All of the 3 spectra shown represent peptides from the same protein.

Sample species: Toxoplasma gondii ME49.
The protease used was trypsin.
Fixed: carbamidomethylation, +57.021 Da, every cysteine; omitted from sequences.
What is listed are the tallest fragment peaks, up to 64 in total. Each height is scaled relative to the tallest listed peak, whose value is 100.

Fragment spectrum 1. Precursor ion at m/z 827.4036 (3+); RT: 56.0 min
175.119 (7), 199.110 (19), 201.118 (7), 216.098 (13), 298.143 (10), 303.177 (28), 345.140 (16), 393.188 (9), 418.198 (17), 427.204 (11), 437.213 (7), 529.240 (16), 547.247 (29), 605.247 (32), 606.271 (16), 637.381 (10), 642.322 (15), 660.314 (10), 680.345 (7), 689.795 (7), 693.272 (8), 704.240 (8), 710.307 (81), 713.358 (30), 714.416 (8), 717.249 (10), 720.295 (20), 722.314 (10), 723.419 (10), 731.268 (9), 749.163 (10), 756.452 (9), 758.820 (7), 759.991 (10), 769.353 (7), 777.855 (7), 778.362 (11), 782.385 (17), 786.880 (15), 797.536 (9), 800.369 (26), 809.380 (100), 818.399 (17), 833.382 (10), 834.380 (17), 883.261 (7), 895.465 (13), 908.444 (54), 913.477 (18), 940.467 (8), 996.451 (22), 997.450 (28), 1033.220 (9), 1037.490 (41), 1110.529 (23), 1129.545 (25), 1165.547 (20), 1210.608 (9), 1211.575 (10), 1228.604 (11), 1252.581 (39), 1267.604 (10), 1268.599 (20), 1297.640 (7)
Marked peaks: 175.119 [y1 +R] | 303.177 [y2 +Q] | 547.247 [y4 +ED] | 710.307 [y5 +Y] | 809.380 [y6 +V] | 908.444 [y7 +V] | 1037.490 [y8 +E] | 1165.547 [y9 +Q] | 1252.581 [y10 +S] | 529.240 [b4] | 642.322 [b5 +L] | 713.358 [b6 +A] | 913.477 [b8 +SL] | 1129.545 [b10 +N(deam)T] | 786.880 [b14(2+)] | 782.385 [b7-H2O] | 895.465 [b8-H2O] | 1210.608 [b11-H2O] | 1297.640 [b12-H2O] | 778.362 [b14-NH3(2+)] | 216.098 [internal SQ] | 345.140 [internal SQE] | 437.213 [internal HDLA]
Proposed peptide: YIHDLASLN(deam)TVSQEVVYEDQR
P(correct): 95%
Runners-up: -

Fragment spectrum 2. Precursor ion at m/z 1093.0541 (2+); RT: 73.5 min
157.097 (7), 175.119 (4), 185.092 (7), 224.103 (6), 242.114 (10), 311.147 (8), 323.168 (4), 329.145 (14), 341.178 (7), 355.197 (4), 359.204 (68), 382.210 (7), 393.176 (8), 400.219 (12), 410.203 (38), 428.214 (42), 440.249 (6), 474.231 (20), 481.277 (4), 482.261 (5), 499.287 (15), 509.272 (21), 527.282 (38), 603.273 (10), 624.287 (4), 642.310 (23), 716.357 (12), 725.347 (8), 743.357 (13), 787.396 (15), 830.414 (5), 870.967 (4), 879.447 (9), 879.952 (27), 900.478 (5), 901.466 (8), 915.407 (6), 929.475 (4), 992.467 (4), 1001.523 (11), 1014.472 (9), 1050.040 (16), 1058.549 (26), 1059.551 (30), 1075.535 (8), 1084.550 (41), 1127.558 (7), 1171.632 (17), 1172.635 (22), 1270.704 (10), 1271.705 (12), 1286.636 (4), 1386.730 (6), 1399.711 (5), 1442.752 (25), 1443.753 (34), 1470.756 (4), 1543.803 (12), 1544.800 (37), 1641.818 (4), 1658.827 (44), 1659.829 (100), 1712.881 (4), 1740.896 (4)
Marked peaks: 175.119 [y1 +R] | 359.204 [y3 +PS] | 474.231 [y4 +D] | 603.273 [y5 +E] | 716.357 [y6 +L] | 787.396 [y7 +A] | 900.478 [y8 +L] | 1001.523 [y9 +T] | 1058.549 [y10 +G] | 1171.632 [y11 +L] | 1270.704 [y12 +V] | 1442.752 [y14 +GD] | 1543.803 [y15 +T] | 1658.827 [y16 +N(deam)] | 879.447 [y17(2+) +V] | 185.092 [b2 +SP] | 242.114 [b3 +G] | 329.145 [b4 +S] | 428.214 [b5 +V] | 527.282 [b6 +V] | 642.310 [b7 +N(deam)] | 743.357 [b8 +T] | 915.407 [b10 +GD] | 1014.472 [b11 +V] | 1127.558 [b12 +L] | 224.103 [b3-H2O] | 410.203 [b5-H2O] | 509.272 [b6-H2O] | 725.347 [b8-H2O] | 157.097 [a2] | 400.219 [a5] | 499.287 [a6] | 440.249 [internal PGSVV] | 1059.551 [y10 iso1] | 1172.635 [y11 iso1] | 1271.705 [y12 iso1] | 1443.753 [y14 iso1]
Proposed peptide: SPGSVVN(deam)TGDVLGTLALEDPSR
P(correct): 98%
Runners-up: -

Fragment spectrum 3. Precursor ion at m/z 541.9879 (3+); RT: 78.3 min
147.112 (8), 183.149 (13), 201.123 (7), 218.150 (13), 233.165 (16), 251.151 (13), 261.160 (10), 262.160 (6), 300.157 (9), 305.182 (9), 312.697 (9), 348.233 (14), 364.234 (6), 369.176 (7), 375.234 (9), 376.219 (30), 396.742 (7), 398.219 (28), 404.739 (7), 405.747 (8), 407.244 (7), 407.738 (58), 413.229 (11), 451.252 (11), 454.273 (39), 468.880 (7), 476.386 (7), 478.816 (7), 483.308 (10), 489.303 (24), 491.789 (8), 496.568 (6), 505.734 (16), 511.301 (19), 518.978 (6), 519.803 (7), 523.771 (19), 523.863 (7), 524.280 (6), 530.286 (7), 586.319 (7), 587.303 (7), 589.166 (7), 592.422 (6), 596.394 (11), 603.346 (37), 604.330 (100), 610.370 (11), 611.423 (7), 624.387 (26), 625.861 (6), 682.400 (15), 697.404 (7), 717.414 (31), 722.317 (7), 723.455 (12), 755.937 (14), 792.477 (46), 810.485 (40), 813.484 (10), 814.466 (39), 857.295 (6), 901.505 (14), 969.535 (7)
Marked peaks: 147.112 [y1 +K] | 218.150 [y2 +A] | 305.182 [y3 +S] | 376.219 [y4 +A] | 489.303 [y5 +L] | 604.330 [y6 +N(deam)] | 717.414 [y7 +L] | 814.466 [y8 +P] | 407.738 [y8(2+)] | 901.505 [y9 +S] | 451.252 [y9(2+)] | 625.861 [y12(2+) +HIV] | 682.400 [y13(2+) +L] | 755.937 [y14(2+) +F] | 261.160 [b2 +LF] | 511.301 [b4 +LH] | 624.387 [b5 +I] | 312.697 [b5(2+)] | 723.455 [b6 +V] | 810.485 [b7 +S] | 405.747 [b7(2+)] | 454.273 [b8(2+) +P] | 201.123 [y2-NH3] | 586.319 [y6-H2O] | 587.303 [y6-NH3] | 792.477 [b7-H2O] | 396.742 [b7-H2O(2+)] | 233.165 [a2] | 483.308 [a4] | 596.394 [a5] | 251.151 [internal LH] | 300.157 [internal N(deam)LA] | 364.234 [internal LHI] | 398.219 [internal FLH]
Proposed peptide: LFLHIVSPLN(deam)LASAK
P(correct): 98%
Runners-up: -

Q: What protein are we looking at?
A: Acetyl-CoA carboxylase ACC1 (ACC1, S8FE00).